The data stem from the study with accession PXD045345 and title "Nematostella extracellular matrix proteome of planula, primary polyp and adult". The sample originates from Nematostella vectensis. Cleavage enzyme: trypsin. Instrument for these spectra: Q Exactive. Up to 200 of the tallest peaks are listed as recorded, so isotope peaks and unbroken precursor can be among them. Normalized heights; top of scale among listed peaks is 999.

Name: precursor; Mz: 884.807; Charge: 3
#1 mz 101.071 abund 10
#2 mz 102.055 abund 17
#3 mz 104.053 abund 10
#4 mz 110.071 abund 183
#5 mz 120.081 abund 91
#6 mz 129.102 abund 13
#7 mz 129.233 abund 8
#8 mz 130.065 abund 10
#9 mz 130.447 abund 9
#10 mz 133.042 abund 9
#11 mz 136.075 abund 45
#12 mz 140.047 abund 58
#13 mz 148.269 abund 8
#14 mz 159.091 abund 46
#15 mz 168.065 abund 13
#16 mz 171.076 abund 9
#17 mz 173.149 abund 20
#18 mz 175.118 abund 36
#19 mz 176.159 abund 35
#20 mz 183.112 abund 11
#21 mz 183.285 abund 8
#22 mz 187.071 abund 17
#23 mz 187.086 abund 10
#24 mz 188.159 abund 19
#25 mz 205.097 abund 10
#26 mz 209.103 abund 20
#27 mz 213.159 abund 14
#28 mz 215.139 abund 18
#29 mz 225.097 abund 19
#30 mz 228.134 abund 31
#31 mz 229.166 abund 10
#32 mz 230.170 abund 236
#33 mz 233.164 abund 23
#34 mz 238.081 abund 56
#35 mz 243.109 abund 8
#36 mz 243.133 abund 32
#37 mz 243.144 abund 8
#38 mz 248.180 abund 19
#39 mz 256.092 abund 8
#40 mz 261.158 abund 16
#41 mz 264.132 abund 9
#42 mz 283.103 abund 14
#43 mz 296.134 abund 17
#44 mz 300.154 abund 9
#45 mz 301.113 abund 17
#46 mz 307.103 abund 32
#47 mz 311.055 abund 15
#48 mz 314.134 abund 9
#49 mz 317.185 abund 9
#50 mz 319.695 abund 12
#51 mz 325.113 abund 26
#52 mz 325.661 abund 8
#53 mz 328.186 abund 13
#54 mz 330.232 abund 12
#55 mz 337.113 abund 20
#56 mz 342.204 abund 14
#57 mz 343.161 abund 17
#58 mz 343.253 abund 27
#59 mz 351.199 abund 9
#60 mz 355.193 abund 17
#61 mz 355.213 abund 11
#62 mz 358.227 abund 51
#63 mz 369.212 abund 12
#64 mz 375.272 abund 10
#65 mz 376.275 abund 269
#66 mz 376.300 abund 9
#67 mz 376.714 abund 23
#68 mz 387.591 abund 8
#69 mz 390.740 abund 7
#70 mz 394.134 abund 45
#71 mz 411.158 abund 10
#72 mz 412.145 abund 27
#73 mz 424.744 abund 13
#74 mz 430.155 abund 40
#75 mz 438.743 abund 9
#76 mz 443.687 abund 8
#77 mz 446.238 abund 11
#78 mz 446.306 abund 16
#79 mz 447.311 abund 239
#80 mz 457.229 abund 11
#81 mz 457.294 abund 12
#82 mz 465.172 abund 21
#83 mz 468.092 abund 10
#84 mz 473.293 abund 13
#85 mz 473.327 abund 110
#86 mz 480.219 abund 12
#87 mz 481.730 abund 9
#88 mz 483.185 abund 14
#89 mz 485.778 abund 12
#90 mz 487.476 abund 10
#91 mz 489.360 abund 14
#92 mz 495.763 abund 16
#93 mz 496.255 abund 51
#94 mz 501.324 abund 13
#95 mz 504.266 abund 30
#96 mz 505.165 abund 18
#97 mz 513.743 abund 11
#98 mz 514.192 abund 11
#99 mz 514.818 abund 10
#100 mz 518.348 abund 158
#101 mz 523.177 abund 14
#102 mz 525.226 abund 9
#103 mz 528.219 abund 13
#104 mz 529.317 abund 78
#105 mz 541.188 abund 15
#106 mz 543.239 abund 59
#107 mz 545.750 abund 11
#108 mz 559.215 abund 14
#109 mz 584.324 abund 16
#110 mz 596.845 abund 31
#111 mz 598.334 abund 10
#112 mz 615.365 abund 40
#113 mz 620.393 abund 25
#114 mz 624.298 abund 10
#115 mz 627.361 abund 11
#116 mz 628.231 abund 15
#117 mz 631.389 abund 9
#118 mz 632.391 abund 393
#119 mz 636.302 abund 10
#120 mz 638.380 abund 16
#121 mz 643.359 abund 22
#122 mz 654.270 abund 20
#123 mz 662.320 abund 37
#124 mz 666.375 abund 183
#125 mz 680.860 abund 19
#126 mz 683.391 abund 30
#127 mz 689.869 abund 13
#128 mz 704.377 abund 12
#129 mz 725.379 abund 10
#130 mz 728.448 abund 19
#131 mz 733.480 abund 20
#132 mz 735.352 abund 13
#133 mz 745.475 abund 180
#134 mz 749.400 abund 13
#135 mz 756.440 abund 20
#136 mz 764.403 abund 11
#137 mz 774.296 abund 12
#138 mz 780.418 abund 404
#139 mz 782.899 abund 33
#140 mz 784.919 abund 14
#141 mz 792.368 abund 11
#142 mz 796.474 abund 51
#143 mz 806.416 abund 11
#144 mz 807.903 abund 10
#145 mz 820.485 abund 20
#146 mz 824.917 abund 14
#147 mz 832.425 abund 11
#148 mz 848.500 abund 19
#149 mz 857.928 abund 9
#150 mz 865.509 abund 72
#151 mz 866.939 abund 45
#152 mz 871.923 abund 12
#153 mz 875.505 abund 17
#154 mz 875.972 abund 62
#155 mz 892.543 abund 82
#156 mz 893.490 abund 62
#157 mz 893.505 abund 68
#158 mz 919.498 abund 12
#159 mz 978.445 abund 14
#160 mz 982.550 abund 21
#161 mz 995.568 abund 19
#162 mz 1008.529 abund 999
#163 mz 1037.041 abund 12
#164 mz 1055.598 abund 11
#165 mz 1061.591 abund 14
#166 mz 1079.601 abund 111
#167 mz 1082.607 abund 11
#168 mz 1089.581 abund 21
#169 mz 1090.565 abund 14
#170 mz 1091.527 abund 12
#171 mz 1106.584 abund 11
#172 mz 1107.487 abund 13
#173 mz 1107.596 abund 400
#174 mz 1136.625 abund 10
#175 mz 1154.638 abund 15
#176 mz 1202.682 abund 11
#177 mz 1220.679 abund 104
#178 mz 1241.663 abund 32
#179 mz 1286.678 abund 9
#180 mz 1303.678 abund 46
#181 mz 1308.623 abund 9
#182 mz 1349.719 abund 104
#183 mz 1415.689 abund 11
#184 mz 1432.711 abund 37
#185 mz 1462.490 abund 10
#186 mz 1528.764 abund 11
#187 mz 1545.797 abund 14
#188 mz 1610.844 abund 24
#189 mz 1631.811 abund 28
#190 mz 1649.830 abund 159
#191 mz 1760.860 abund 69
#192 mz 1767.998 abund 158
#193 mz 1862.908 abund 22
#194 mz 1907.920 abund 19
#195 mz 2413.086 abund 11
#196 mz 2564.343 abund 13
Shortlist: {"(+229.16)-LGEHNIDVLEGNEQ(-17.03)FINAAK(+229.16)": 0.65, "(+229.16)-LGEHNIDVLEGN(-17.03)EQFINAAK(+229.16)": 0.10, "something else": 0.25}
Assigned peaks, assuming the first: immonium E (102.055), immonium H (110.071), immonium F (120.081), int. GE (187.071), int. VL (213.159), int. LE-CO (215.139), int. NI (228.134), cleaved tag (230.170), int. FI-CO (233.164), int. LE (243.133), int. FI (261.158), int. EGN-H2O (283.103), int. LEG (300.154), int. EGN (301.113), int. IDV (328.186), int. VLE (342.204), int. NID (343.161), b1+ (343.253), y1+ (376.275), int. GNEQ(-17.03) (412.145), int. EGNE (430.155), b6-NH3++ (438.743), int. FINA (446.238), y2+ (447.311), int. DVLE (457.229), int. HNID (480.219), b7-H2O++ (495.763), b7-NH3++ (496.255), a3+ (501.324), y3+ (518.348), b3+ (529.317), y4-NH3+ (615.365), y4+ (632.391), a4+ (638.380), b4+ (666.375), y5-NH3+ (728.448), y5+ (745.475), y12-H2O++ (764.403), b5+ (780.418), a6+ (865.509), b14-H2O++ (871.923), y6+ (892.543), b6+ (893.505), b7+ (1008.529), a8+ (1079.601), b8-H2O+ (1089.581), b8-NH3+ (1090.565), b8+ (1107.596), b9+ (1220.679), y10+ (1303.678), b10+ (1349.719), y11-NH3+ (1415.689), y11+ (1432.711), y12+ (1545.797), b13-H2O+ (1631.811), b13+ (1649.830), b14+ (1760.860), b15+ (1907.920)